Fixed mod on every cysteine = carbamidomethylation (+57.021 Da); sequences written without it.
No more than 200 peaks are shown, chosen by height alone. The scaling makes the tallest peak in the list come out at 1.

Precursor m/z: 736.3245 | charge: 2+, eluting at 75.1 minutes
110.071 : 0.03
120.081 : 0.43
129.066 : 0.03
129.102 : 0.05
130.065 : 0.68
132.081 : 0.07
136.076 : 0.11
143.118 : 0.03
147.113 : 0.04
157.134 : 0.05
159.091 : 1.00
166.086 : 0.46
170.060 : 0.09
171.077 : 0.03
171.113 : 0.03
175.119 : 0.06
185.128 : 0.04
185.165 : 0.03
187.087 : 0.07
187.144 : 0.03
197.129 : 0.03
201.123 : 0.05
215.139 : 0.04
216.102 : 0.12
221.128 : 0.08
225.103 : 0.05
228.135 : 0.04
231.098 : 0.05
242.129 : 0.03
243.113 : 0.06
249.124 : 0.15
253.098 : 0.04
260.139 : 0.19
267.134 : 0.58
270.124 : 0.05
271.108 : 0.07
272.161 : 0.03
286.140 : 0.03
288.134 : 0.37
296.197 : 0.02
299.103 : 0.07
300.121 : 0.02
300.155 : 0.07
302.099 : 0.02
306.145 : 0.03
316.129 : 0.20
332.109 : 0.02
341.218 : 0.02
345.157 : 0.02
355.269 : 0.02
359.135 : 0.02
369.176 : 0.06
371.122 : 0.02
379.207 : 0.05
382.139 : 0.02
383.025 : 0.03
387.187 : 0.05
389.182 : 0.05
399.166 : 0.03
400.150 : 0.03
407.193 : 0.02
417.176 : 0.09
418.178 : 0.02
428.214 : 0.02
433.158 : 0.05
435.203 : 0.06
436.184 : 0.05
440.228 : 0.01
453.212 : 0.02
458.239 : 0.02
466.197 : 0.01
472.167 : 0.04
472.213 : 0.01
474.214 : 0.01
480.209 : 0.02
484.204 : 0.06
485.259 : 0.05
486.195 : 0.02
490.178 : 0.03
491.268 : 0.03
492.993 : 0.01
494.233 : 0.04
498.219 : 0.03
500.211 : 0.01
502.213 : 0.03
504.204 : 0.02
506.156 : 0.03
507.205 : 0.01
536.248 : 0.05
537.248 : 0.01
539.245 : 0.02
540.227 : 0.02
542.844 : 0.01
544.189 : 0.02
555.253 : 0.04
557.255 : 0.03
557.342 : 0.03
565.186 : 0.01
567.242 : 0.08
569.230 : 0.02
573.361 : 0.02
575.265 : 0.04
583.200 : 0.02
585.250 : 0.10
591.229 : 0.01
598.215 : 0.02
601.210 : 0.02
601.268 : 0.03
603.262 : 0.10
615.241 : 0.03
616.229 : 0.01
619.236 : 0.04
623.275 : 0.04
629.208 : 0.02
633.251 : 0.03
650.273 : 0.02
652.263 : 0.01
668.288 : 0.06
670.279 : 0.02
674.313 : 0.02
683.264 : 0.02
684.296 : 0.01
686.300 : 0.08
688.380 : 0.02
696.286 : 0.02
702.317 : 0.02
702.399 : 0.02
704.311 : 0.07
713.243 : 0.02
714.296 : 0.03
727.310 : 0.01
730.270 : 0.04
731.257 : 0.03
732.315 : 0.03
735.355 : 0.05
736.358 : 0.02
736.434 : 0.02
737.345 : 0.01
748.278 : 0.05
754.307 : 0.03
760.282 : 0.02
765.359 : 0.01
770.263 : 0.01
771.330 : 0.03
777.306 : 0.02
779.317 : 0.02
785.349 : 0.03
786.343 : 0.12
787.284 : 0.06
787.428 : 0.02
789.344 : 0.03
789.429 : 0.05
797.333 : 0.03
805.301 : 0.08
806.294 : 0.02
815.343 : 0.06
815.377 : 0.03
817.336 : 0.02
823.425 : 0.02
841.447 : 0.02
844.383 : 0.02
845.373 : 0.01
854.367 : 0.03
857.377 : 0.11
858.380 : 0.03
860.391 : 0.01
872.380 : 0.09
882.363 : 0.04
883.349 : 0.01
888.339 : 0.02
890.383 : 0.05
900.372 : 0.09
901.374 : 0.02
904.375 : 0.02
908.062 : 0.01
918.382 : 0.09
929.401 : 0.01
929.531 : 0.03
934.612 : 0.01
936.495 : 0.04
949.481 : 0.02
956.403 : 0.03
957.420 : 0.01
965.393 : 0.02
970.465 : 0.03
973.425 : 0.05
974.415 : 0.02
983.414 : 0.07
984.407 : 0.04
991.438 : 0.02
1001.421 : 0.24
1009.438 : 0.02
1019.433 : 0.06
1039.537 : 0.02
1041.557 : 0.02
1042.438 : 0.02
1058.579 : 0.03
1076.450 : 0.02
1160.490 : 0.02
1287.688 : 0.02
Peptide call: WETSEDGLTWTF (high)
Mods: none
Precursor error: +2.8 ppm
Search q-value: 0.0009
Stretches of unproven order: W1-E2
Ion assignments: imm(F) = 120.081; internal-GL-CO = 143.118; imm(W) = 159.091; y1 = 166.086; internal-GL = 171.113; internal-LT-CO = 187.144; internal-LT-H2O = 197.129; internal-LT = 215.139; internal-ET = 231.098; y2-H2O = 249.124; y2 = 267.134; internal-GLT = 272.161; internal-DGL = 286.140; a2 = 288.134; internal-EDG = 302.099; b2 = 316.129; internal-SED = 332.109; internal-DGLT = 387.187; a3 = 389.182; b3-H2O = 399.166; b3 = 417.176; b3 isotope = 418.178; internal-TSED = 433.158; y3-H2O = 435.203; y3 = 453.212; internal-GLTW = 458.239; b4-H2O = 486.195; b4 = 504.204; y4-H2O = 536.248; y4-H2O isotope = 537.248; b5-H2O = 615.241; b5 = 633.251; prec-H2O++ = 727.310; b6-H2O = 730.270; b6 = 748.278; a7 = 777.306; b7-H2O = 787.284; b7 = 805.301; a8 = 890.383; b8-H2O = 900.372; b8-H2O isotope = 901.374; b8 = 918.382; a9 = 991.438; b9-H2O = 1001.421; b9 = 1019.433

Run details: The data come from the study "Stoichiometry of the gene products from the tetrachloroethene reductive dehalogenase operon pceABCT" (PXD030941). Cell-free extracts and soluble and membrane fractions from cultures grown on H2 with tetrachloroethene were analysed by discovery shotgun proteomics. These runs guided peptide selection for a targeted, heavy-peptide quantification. Sonication lysis, ultracentrifugation into soluble and membrane fractions, RapiGest, reduction/alkylation, Trypsin/LysC digestion, C18 stage tip; nanoLC C18 150 min gradient on Orbitrap Exploris 480, DDA top10 HCD. Protease: trypsin. MS instrument: Orbitrap Exploris 480.